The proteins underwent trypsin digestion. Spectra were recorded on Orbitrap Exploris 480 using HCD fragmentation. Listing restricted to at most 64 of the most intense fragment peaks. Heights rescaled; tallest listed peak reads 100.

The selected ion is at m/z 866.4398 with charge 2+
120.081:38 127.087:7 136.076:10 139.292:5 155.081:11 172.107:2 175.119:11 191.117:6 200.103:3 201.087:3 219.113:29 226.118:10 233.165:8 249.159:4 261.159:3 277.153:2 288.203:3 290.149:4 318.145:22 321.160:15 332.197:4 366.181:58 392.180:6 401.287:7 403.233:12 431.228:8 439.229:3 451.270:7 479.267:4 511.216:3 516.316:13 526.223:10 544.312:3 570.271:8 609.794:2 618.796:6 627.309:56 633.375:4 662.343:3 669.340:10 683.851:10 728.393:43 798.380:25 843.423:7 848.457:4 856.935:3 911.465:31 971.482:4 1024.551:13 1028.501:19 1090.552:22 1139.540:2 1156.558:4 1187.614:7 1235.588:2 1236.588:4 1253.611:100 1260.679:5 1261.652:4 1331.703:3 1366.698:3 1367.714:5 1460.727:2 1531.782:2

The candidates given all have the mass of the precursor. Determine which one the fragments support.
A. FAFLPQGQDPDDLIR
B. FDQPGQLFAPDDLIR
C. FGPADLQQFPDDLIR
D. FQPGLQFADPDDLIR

A = FAFLPQGQDPDDLIR.

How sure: almost certain, 99%
Assigned peaks: y11 at 1253.611 | b3 at 366.181 | y11^2+ at 627.309 | y6 at 728.393 | immonium F at 120.081 | b2 at 219.113 | y9 at 1028.501 | y4 at 516.316 | y1 at 175.119 | PQGQD internal at 526.223 | PQ internal at 226.118 | y12^2+ at 683.851 | FL-28 internal at 233.165 | y10-17^2+ at 570.271 | y7 at 843.423 | y3 at 401.287 | a4 at 451.270 | y11-17^2+ at 618.796 | a2 at 191.117 | y10 at 1156.558 | AFL internal at 332.197 | y8 at 971.482 | b4 at 479.267 | y11-17 at 1236.588 | FL internal at 261.159 | y12 at 1366.698 | y2 at 288.203 | y10-17 at 1139.540